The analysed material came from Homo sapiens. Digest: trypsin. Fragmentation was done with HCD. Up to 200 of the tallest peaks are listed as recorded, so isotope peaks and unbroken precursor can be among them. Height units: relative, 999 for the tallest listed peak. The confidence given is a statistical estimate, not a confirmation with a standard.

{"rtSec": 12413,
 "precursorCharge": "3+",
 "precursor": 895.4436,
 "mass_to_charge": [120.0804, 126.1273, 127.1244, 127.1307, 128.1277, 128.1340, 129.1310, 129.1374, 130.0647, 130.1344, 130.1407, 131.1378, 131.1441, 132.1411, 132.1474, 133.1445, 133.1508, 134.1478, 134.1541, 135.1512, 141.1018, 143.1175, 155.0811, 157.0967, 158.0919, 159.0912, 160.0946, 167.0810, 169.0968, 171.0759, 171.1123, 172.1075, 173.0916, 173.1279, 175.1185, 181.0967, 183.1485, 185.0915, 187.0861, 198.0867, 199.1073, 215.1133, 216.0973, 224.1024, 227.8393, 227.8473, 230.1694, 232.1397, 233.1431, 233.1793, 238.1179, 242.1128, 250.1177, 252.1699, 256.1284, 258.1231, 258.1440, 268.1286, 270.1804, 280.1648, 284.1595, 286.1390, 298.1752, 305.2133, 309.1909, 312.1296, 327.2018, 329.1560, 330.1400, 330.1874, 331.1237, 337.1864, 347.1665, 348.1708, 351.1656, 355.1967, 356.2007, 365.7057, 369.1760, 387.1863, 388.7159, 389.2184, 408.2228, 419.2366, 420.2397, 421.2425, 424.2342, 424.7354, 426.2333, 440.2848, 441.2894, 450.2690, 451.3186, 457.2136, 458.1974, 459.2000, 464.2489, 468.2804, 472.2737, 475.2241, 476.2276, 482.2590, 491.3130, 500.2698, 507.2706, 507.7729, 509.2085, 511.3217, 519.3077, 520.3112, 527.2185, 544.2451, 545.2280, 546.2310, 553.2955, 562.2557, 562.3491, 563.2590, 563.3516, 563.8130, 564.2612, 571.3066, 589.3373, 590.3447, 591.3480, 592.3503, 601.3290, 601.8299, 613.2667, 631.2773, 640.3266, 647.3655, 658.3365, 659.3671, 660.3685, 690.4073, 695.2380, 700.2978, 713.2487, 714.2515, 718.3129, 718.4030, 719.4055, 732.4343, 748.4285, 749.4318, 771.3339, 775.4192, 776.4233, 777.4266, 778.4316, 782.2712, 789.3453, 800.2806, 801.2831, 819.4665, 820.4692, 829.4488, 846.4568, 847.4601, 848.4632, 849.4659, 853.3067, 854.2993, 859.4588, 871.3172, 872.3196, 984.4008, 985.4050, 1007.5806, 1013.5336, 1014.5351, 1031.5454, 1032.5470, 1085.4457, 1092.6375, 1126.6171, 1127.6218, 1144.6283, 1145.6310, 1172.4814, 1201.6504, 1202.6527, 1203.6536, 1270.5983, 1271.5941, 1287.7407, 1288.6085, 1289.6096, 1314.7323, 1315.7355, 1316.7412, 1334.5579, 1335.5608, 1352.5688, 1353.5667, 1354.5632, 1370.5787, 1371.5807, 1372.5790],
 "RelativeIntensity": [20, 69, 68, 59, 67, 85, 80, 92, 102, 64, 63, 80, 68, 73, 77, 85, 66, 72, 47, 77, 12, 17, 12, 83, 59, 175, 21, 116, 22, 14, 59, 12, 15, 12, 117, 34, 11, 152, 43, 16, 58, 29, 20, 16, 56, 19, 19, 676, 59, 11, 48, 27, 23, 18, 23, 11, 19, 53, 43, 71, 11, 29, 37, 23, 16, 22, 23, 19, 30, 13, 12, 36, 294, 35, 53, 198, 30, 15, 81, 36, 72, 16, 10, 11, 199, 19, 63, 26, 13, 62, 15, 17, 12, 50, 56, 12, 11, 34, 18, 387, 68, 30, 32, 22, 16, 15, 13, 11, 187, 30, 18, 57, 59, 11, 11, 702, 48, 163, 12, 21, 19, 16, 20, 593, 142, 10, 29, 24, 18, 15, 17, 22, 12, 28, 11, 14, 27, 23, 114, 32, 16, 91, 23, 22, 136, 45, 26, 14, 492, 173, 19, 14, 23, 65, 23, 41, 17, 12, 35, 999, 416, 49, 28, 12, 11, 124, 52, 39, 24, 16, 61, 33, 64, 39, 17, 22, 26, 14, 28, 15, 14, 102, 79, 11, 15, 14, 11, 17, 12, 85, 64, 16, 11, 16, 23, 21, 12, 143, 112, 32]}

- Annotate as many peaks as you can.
  847.4601 → b5
562.2557 → y5
232.1397 → y2
590.3447 → b3
776.4233 → b4
848.4632 → b5 13C
475.2241 → y4
347.1665 → y3
420.2397 → b1
355.1967 → internal-PSIG
519.3077 → b2
159.0912 → imm. W
777.4266 → b4 13C
563.2590 → y5 13C
185.0915 → internal-PS
1370.5787 → y13
591.3480 → b3 13C
748.4285 → a4
871.3172 → y8
175.1185 → y1
167.0810 → internal-PS-H2O
713.2487 → y6
1371.5807 → y13 13C
1201.6504 → b9
129.1374 → tag reporter
1314.7323 → b10
133.1445 → tag reporter
128.1340 → tag reporter
157.0967 → internal-PS-CO
129.1310 → tag reporter
131.1378 → tag reporter
1202.6527 → b9 13C
135.1512 → tag reporter
132.1474 → tag reporter
132.1411 → tag reporter
134.1478 → tag reporter
280.1648 → internal-PSI-H2O
126.1273 → tag reporter
476.2276 → y4 13C
127.1244 → tag reporter
131.1441 → tag reporter
128.1277 → tag reporter
133.1508 → tag reporter
800.2806 → y7
130.1344 → tag reporter
1031.5454 → b7
1315.7355 → b10 13C
130.1407 → tag reporter
1013.5336 → b7-H2O
158.0919 → y1-NH3
127.1307 → tag reporter
171.1123 → internal-VA
233.1431 → y2 13C
545.2280 → y5-NH3
199.1073 → internal-PT
544.2451 → y5-H2O
458.1974 → y4-NH3
268.1286 → internal-PTS-H2O
872.3196 → y8 13C
457.2136 → y4-H2O
849.4659 → b5 13C2
238.1179 → y4^2
562.3491 → a3
134.1541 → tag reporter
749.4318 → a4 13C
819.4665 → a5
1032.5470 → b7 13C
984.4008 → y9
298.1752 → internal-PSI
387.1863 → internal-PTST
348.1708 → y3 13C
181.0967 → internal-PT-H2O
468.2804 → internal-PSIGL
1014.5351 → b7-H2O 13C
1372.5790 → y13 13C2
491.3130 → a2
714.2515 → y6 13C
330.1400 → y3-NH3
356.2007 → internal-PSIG 13C
520.3112 → b2 13C
215.1133 → y2-NH3
286.1390 → internal-PTS
853.3067 → y8-H2O
1144.6283 → b8
695.2380 → y6-H2O
1126.6171 → b8-H2O
985.4050 → y9 13C
256.1284 → internal-APS
801.2831 → y7 13C
305.2133 → cleaved tag
1352.5688 → y13-H2O
500.2698 → internal-PTSTI
169.0968 → internal-AP
1353.5667 → y13-H2O 13C
160.0946 → imm. W 13C
216.0973 → internal-SQ
329.1560 → y3-H2O
258.1440 → internal-SIG
421.2425 → b1 13C
778.4316 → b4 13C2
564.2612 → y5 13C2
820.4692 → a5 13C
1085.4457 → y10
143.1175 → internal-VA-CO
1316.7412 → b10 13C2
571.3066 → internal-PTSTIA
198.0867 → internal-SQ-H2O
1145.6310 → b8 13C
782.2712 → y7-H2O
1127.6218 → b8-H2O 13C
1172.4814 → y11
141.1018 → internal-AP-CO
854.2993 → y8-NH3
829.4488 → b5-H2O
563.3516 → a3 13C
331.1237 → internal-SQD
459.2000 → y4-NH3 13C
1354.5632 → y13-H2O 13C2
258.1231 → internal-AW
1203.6536 → b9 13C2
546.2310 → y5-NH3 13C
592.3503 → b3 13C2

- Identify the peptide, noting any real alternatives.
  {"(+304.21)-DVAWAPSIGLPTSTIASC(+47.98)SQDGR": 0.90}

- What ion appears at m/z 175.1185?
  The peak at m/z 175.1185 is assigned to y1, which represents the last residue (R), charge 1+.